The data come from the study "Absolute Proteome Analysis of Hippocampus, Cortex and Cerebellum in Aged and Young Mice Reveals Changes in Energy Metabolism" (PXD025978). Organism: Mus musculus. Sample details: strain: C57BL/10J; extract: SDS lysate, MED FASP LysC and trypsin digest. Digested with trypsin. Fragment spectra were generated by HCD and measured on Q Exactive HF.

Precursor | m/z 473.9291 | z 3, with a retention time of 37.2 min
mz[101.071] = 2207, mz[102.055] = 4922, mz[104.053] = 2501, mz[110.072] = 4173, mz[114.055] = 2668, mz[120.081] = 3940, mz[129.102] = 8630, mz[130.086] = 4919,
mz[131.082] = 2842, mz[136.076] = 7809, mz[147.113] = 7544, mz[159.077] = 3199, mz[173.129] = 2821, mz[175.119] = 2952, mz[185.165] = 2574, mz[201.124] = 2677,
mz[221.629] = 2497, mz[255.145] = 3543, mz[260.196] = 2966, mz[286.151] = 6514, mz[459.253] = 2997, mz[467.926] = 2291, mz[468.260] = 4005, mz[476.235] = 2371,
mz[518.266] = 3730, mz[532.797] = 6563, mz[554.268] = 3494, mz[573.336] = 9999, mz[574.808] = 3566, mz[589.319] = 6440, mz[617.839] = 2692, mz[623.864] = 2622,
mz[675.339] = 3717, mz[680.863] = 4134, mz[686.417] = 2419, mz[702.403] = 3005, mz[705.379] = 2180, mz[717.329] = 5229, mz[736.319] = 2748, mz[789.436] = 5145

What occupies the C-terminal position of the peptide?
It is arginine (R).

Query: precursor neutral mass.
M = (m/z − 1.00728) × 3 = 1418.765 Da.

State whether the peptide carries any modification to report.
No, none.

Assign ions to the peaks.
y5 at 573.336; Imm-Y at 136.076; b4^2 at 286.151; b5-NH3 at 717.329; Imm-E at 102.055; p-NH3^3 at 468.260; b8^2 at 518.266; b9^2 at 574.808; y2-NH3 at 255.145; b4-NH3 at 554.268; y1 at 175.119; b3^2 at 221.629; y6 at 686.417; p-H2O^3 at 467.926

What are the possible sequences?
- RREEYISTLPR (99%)

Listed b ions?
b3, b4, b8 and b9.

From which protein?
Rho GTPase-activating protein 5 (Arhgap5, P97393), residues 334 to 344.

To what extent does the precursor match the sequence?
The theoretical value, m/z 473.9283, yields a relative error of +1.7 ppm.

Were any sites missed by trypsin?
Missed after R1 and R2; count 2.